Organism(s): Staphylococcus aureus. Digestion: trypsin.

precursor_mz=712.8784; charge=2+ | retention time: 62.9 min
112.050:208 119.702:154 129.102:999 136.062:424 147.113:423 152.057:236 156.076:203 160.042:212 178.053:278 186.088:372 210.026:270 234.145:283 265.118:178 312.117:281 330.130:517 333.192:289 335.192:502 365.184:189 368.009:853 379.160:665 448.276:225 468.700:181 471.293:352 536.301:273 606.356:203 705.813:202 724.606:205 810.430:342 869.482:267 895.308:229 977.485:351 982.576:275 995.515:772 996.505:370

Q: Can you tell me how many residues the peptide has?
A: 13 residues in total.

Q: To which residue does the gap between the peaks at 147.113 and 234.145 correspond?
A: Peak-to-peak difference 87.032; matches serine (S), residue mass 87.032.

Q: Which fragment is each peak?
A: 147.113 (y1 +K), 234.145 (y2 +S), 335.192 (y3 +T), 448.276 (y4 +I), 869.482 (y8), 982.576 (y9 +L), 186.088 (b2 +AN), 977.485 (b9), 129.102 (y1-H2O)

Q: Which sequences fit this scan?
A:
  ANEQLGNHIITSK	99%